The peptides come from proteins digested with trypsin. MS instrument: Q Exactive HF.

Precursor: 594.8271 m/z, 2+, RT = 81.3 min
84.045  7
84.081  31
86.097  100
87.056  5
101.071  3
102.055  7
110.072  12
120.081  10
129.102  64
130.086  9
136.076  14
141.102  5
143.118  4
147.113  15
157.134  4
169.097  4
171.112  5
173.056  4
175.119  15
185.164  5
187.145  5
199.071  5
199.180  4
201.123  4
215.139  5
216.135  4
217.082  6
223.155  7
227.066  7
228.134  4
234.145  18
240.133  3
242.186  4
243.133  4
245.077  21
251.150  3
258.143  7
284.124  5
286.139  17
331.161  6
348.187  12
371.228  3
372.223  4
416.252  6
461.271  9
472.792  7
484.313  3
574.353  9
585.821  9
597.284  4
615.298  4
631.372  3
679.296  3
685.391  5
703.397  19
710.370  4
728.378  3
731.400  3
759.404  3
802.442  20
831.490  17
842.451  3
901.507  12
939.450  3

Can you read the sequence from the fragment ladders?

Neutral precursor mass: 1187.640 Da, from m/z 594.8271 at charge 2+.

The y ladder begins at 19.018 (water plus a proton) and is read from the C-terminus:
y1 147.113: +128.095 = K
y2 234.145: +87.032 = S
y3 348.187: +114.042 = N
y4 461.271: +113.084 = L/I
y5 574.353: +113.082 = L/I
y6 703.397: +129.044 = E
y7 831.490: +128.093 = K
Taking the last y ion from MH+ leaves 357.16 = a gap, left open

Series: b; read from: N-terminus; start: a proton (1.007):
b2 245.077: +244.070 = tentatively D + E, or M(+15.99) + P, order unknown
b? 615.298: +370.221 = a gap, left open
b? 728.378: +113.080 = L/I

Joining the ladders at b 245.077 and y 831.490: 113.09 = L/I

Partial sequence: (244.070 Da)LKELLNSK. Mass does not tell L from I, so L stands for either.

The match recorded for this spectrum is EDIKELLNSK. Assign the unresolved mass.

The gap of 244.070 is ED, calculated 244.070.
Whole peptide: calculated 1187.640 Da, measured 1187.640.

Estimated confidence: 0.99
Assignments: 147.113: y1, 234.145: y2, 348.187: y3, 461.271: y4, 574.353: y5, 703.397: y6, 831.490: y7, 416.252: y7(2+), 472.792: y8(2+), 245.077: b2, 615.298: b5, 728.378: b6, 129.102: y1-18, 130.086: y1-17, 216.135: y2-18, 331.161: y3-17, 685.391: y6-18, 227.066: b2-18, 597.284: b5-18, 710.370: b6-18, 102.055: a1, 217.082: a2, 585.821: prec-18(2+), 215.139: internal-EL-28, 228.134: internal-LN, 240.133: internal-KE-18, 242.186: internal-IK, 243.133: internal-EL, 258.143: internal-KE, 371.228: internal-IKE, 484.313: internal-IKEL, 84.045: immonium E-18, 84.081: immonium K-17, 86.097: immonium L/I, 87.056: immonium N